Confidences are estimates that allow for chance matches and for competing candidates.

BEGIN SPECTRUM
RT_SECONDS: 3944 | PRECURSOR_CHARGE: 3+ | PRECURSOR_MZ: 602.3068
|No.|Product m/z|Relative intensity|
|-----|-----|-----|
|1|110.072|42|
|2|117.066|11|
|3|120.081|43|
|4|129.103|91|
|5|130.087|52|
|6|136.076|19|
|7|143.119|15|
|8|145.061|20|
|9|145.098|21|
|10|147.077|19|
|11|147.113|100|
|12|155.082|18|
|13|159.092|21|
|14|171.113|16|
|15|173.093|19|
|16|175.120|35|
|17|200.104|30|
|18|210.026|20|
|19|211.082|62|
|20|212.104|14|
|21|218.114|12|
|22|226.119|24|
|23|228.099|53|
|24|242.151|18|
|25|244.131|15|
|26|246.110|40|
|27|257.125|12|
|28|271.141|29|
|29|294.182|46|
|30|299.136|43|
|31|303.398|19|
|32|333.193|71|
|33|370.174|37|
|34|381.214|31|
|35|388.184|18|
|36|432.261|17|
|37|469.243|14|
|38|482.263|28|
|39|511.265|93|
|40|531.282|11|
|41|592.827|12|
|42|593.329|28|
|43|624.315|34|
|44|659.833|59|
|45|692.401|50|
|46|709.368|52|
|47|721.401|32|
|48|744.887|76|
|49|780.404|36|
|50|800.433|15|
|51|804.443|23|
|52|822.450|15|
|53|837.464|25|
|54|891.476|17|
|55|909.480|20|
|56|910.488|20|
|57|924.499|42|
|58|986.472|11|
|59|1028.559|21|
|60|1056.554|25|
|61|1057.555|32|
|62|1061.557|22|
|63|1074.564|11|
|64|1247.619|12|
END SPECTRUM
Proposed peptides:
#1 SGTAAVAGEHSGGYKVWK - very strong
Elemental formula: C80H121N23O25; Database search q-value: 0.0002; Measured neutral mass: 1803.899 Da
Assignments:
m/z 147.113: y1+
m/z 333.193: y2+
m/z 432.261: y3+
m/z 837.464: y7+
m/z 924.499: y8+
m/z 1061.557: y9+
m/z 531.282: y9++
m/z 1247.619: y11+
m/z 624.315: y11++
m/z 659.833: y12++
m/z 709.368: y13++
m/z 744.887: y14++
m/z 780.404: y15++
m/z 145.061: b2+
m/z 246.110: b3+
m/z 388.184: b5+
m/z 129.103: y1-H2O+
m/z 130.087: y1-NH3+
m/z 228.099: b3-H2O+
m/z 299.136: b4-H2O+
m/z 370.174: b5-H2O+
m/z 469.243: b6-H2O+
m/z 117.066: a2+
m/z 218.114: a3+
m/z 143.119: int AV-CO
m/z 145.098: int TA-CO
m/z 155.082: int TA-H2O
m/z 171.113: int AV
m/z 173.093: int TA
m/z 226.119: int TAA-H2O
m/z 242.151: int AAV
m/z 244.131: int TAA
m/z 110.072: H immonium
m/z 136.076: Y immonium
m/z 159.092: W immonium

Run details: Organism of origin: Drosophila melanogaster. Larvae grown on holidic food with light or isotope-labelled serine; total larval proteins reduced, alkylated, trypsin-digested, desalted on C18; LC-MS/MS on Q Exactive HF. The enzyme used for digestion was trypsin. Fragmentation: HCD.